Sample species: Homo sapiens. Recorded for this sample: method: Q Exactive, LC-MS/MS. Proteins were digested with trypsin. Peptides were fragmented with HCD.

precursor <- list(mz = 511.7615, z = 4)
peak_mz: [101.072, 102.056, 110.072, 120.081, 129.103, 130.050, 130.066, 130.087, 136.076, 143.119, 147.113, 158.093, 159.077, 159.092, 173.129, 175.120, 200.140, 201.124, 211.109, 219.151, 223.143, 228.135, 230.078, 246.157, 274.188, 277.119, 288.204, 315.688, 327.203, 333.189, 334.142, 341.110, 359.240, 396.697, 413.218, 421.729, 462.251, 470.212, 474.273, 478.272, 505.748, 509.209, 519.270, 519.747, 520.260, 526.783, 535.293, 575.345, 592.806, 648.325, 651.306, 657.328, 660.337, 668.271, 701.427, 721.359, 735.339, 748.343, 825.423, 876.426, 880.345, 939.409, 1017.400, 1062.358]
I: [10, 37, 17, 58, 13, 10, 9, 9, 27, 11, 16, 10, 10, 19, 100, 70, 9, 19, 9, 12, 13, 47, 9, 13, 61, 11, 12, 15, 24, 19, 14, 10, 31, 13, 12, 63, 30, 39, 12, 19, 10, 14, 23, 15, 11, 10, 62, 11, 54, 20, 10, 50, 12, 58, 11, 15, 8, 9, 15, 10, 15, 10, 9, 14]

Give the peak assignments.
y(1) +R 175.120 | y(2) +L 288.204 | y(3) +A 359.240 | y(5)++ +RD 315.688 | y(7)++ +PD 421.729 | y(8)++ +L 478.272 | y(9)++ +N 535.293 | y(10)++ +D 592.806 | y(11)++ +E 657.328 | y(13)++ +GA 721.359 | b(2) +VQ 228.135 | b(3) +V 327.203 | b(4) +F 474.273 | b(6) +EG 660.337 | y(1)-NH3 158.093 | y(7)-NH3 825.423 | y(7)-NH3++ 413.218 | y(9)-NH3++ 526.783 | y(11)-H2O++ 648.325 | b(2)-NH3 211.109 | a(2) 200.140 | internal-DN 230.078 | internal-FE 277.119 | internal-FEG 334.142 | imm(Q) 101.072 | imm(E) 102.056 | imm(F) 120.081

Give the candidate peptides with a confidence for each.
{"VQVFEGAEDNLPDRDALR": "99%"}